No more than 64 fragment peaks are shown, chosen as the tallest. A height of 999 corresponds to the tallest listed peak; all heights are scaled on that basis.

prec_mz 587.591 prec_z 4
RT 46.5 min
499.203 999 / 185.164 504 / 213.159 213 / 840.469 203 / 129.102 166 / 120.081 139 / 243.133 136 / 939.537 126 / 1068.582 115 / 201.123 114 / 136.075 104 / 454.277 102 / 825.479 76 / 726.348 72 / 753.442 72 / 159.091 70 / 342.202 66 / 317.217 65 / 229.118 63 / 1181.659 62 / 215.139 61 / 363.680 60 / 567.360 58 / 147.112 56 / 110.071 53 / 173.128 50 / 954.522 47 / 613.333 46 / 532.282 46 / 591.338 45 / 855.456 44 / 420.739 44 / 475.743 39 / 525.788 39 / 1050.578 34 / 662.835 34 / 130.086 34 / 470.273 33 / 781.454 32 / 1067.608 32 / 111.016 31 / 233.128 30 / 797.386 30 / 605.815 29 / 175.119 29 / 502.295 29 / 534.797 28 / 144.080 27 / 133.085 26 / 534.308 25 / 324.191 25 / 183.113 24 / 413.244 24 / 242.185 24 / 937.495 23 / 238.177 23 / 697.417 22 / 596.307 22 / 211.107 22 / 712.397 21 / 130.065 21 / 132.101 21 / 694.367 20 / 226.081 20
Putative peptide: LVLKENQLEVLEVSWLHGLK
Conf.: 98%
Alternatives: none close
Monoisotopic mass: 2346.3311 Da | Bond coverage: 13 of 19 | Taxon: Homo sapiens | Neutral mass: 2346.335 Da
Ion assignments:
- 185.16: a2
- 213.16: b2
- 840.47: y7
- 129.10: y1-H2O
- 243.13: LE internal
- 939.54: y8
- 1068.58: y9
- 201.12: EV-CO internal
- 454.28: y4
- 825.48: b7
- 753.44: y6
- 159.09: imm W
- 342.20: LEV internal
- 317.22: y3
- 229.12: EV internal
- 1181.66: y10
- 215.14: LE-CO internal
- 567.36: y5
- 147.11: y1
- 110.07: imm H
- 591.34: y10(2+)
- 420.74: y7(2+)
- 525.79: b9-NH3(2+)
- 1050.58: b9-NH3
- 130.09: y1-NH3
- 470.27: y8(2+)
- 1067.61: b9
- 534.80: y9(2+)
- 534.31: b9(2+)
- 324.19: LEV-H2O internal
- 413.24: b7(2+)
- 242.19: y2-H2O
- 697.42: b6
- 211.11: EV-H2O internal
- 712.40: y18(3+)

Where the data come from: Species of origin: Homo sapiens. Sample conditions: material: urine; clinical group: healthy; extract: protein fraction (ultrafiltration retentate, digested); fraction: fraction 7-9; method: LC-MS/MS, Q Exactive. Fragmentation method: HCD.